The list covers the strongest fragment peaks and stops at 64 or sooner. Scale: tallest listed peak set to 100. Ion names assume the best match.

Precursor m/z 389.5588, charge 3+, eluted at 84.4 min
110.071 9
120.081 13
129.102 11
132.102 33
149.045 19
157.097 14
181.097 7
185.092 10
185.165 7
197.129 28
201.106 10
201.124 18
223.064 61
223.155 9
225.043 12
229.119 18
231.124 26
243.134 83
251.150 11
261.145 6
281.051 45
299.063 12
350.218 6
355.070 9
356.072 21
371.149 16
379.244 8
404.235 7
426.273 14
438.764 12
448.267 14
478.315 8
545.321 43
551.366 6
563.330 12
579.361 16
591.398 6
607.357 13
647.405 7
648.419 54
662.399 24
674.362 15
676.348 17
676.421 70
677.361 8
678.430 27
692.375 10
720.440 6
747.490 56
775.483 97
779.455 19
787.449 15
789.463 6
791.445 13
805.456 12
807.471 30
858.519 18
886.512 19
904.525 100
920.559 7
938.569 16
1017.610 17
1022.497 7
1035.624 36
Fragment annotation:
Imm-H 110.071
y1 132.102
a2 201.106
y2-H2O 243.134
y2 261.145
int. HIV 350.218
int. LKH 379.244
b7++ 404.235
y7++ 426.273
int. KHIV 478.315
int. PSLKH 563.330
int. PSLKHI 676.421
y6-H2O 720.440
b7 807.471
y8-H2O 920.559
y8 938.569
y9-H2O 1017.610
y9 1035.624
Likeliest peptide: MPSLKHIVEL, 0.99
Modified residues: none
Theoretical neutral mass: 1165.6529 Da
Explained intensity: 27%
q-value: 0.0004
Protein's organism: Homo sapiens

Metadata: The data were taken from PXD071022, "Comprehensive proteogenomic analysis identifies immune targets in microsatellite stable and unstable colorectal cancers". This one is from Homo sapiens. Conditions of this sample: material: primary tumor tissue (colon); clinical group: colorectal adenocarcinoma; extract: HLA class I peptides (W6/32 immunoprecipitation). The peptides were analyzed without enzymatic digestion. The instrument in this experiment was Orbitrap Ascend.